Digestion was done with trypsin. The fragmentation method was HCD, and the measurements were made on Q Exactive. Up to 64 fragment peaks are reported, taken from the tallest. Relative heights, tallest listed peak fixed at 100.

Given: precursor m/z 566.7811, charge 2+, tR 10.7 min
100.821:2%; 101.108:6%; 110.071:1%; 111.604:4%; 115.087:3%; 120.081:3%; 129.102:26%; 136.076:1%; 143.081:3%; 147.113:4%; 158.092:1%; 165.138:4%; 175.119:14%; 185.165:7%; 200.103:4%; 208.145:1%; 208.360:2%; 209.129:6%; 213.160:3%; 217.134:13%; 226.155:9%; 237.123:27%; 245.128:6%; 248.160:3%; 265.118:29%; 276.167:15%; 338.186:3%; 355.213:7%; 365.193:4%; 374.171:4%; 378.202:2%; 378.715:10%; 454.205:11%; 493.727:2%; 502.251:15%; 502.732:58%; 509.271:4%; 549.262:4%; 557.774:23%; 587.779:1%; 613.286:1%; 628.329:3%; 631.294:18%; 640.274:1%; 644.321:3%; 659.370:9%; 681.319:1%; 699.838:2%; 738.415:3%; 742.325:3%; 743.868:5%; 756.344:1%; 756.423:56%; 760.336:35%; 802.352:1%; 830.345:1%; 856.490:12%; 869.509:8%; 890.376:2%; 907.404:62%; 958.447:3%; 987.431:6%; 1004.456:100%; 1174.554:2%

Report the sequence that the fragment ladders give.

The neutral mass calculated from the precursor m/z 566.7811 and charge 2+ is 1131.548 Da.

Beginning at water plus a proton (19.018), read the y ions from the C-terminus:
y1 175.119: +156.101 = R
y2 365.193: +190.074 = W(+3.99)
y3 502.251: +137.058 = H
y4 631.294: +129.043 = E
y5 760.336: +129.042 = E
y6 907.404: +147.068 = F
y7 1004.456: +97.052 = P
Remainder from the last y ion to MH+: 128.10 = K

Reading the b ions from the N-terminus, with a proton (1.007) as the start:
b2 226.155: +225.148 = a gap (could be K + P, in either order)
b(n) 958.447: +732.292 = an unassigned stretch
Step from the final b ion to the whole peptide (MH+ - H2O): 156.10 = R

The peptide comes out as KPFEEHW(+3.99)R, calculated mass 1131.546 Da.

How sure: good, 90%
Fragment matches:
* 101.11 = a1
* 110.07 = imm(H)
* 120.08 = imm(F)
* 158.09 = y1-NH3
* 175.12 = y1
* 208.15 = b2-H2O
* 209.13 = b2-NH3
* 217.13 = int(PF-CO)
* 226.16 = b2
* 245.13 = int(PF)
* 355.21 = b3-H2O
* 365.19 = y2
* 374.17 = int(PFE)
* 454.21 = y6(2+)
* 493.73 = y7-H2O(2+)
* 502.25 = y3
* 502.73 = y7(2+)
* 557.77 = p-H2O(2+)
* 613.29 = y4-H2O
* 631.29 = y4
* 640.27 = int(PFEEH)
* 742.33 = y5-H2O
* 760.34 = y5
* 830.35 = int(PFEEHW(+3.99))
* 890.38 = y6-NH3
* 907.40 = y6
* 958.45 = b7
* 987.43 = y7-NH3
* 1004.46 = y7